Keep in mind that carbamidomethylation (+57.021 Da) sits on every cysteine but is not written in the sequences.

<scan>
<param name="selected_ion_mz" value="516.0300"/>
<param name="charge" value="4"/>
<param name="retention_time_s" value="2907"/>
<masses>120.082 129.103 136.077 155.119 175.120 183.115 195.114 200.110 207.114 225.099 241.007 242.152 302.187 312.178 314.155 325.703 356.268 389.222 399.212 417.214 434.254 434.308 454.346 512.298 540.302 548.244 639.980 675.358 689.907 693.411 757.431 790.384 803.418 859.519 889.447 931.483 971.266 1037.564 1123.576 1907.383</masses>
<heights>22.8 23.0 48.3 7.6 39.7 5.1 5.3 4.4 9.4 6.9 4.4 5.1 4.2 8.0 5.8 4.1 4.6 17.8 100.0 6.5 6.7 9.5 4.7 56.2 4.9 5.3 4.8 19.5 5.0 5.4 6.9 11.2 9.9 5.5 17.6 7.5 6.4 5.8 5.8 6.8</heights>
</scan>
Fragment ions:
175.12,y1
312.18,y2
399.21,y3
200.11,y3^2
512.30,y4
675.36,y5
803.42,y6
931.48,y7
889.45,b9
225.10,int SH
242.15,int IQ
136.08,imm(Y)
Assignment: GPVIHNAEAKIQQYISHR 0.90
Calculated mass: 2060.0916 Da
Precursor mass error: -0.3 ppm
Explained intensity: 60%
Backbone bonds with an ion: 8 of 17
Protein: Endoribonuclease LACTB2 (LACTB2, Q53H82)
Residues: 200-217
Protein's organism: Homo sapiens
Neutral mass: 2060.091 Da
Residues whose order the peaks leave open: G1-A9, K10-I11

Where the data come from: The sample comes from Homo sapiens. Fragmentation method: HCD.